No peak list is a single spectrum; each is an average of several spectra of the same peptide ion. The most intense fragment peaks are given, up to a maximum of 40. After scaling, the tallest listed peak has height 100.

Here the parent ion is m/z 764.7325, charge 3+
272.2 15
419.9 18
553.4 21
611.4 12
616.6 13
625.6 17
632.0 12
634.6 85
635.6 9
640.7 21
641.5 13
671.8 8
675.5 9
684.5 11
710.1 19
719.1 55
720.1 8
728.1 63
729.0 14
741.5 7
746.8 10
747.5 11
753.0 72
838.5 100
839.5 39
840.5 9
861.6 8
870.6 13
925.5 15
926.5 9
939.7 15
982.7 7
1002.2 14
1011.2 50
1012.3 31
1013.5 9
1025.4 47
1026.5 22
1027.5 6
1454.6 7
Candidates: {"VEGEPQKGSIPSASSPTSPALPR": 0.90}
Elemental formula: C98H162N28O35 | Calculated monoisotopic mass: 2291.1757 Da | Bonds covered: 7 of 22 | Protein: SH3 and multiple ankyrin repeat domains protein 1 (Shank1, Q9WV48) | Taxon: Rattus norvegicus
Explained peaks:
272.2 15 y2
419.9 18 y8^2
553.4 21 y5
611.4 12 none
616.6 13 none
625.6 17 y13-H2O^2
632.0 12 b13-H2O^2
634.6 85 y13^2
635.6 9 none
640.7 21 none
641.5 13 none
671.8 8 none
675.5 9 b14-H2O^2
684.5 11 b14^2
710.1 19 none
719.1 55 b15-H2O^2
720.1 8 none
728.1 63 b15^2
729.0 14 none
741.5 7 y7
746.8 10 none
747.5 11 none
753.0 72 none
838.5 100 y8
839.5 39 y8 13C
840.5 9 none
861.6 8 b18-H2O^2
870.6 13 b18^2
925.5 15 y9
926.5 9 y9 13C
939.7 15 y19^2
982.7 7 none
1002.2 14 b21-H2O^2
1011.2 50 b21^2
1012.3 31 none
1013.5 9 none
1025.4 47 b10
1026.5 22 b10 13C
1027.5 6 none
1454.6 7 b15

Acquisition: The sample originates from Rattus norvegicus. Fragmented using CID. Fragment masses are of low resolution, good to about 0.5 m/z.